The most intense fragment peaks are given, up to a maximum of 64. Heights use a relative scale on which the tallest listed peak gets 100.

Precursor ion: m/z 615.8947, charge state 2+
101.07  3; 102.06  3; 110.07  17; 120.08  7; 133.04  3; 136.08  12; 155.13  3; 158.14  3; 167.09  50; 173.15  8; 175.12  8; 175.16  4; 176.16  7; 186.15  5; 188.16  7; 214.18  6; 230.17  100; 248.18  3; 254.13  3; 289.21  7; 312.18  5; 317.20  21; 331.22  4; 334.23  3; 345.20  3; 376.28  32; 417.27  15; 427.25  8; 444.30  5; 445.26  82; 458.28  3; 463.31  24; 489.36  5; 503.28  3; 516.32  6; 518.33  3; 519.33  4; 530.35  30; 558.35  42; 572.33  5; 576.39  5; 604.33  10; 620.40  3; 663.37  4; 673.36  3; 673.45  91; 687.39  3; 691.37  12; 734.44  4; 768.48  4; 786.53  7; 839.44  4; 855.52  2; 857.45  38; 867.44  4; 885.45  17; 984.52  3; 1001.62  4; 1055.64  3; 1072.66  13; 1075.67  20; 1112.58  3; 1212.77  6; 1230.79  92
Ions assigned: {"Imm-Q": 101.07, "cleaved tag": 230.17, "a1": 289.21, "b1": 317.20, "y1": 376.28, "a2": 417.27, "b2-18": 427.25, "b2": 445.26, "y2": 463.31, "a3": 530.35, "b3": 558.35, "y3": 576.39, "y4": 673.45, "b5": 768.48, "y5": 786.53, "b6": 855.52, "precursor": 1230.79}
Match: (+229.16)-SQIPLSK(+229.16) [high]
Chemical formula: C50[13C]8H101N11[15N]2O15
Share of listed intensity explained: 62%
Cleavages seen: 6 of 6
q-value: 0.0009
Protein match: X-ray repair cross-complementing protein 5 (XRCC5, P13010)
Location: 526-532
Measured neutral mass: 1229.775 Da
Residues whose order the peaks leave open: none

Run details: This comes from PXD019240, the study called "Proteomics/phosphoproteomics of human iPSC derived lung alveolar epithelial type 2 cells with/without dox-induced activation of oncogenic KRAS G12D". The biological material was derived from Homo sapiens. Experimental condition: strain: iPSC line with NKX2-1 GFP and SFTPC tdTomato reporters; material: iPSC-derived alveolar epithelial type 2 cells; genotype: doxycycline-inducible KRAS G12D in AAVS1; extract: whole proteome; tmt mix: doxycycline vs vehicle. Proteolysis: trypsin. Instrument of acquisition: Q Exactive HF-X. The software merged each recognised isotope cluster into one peak at charge 1.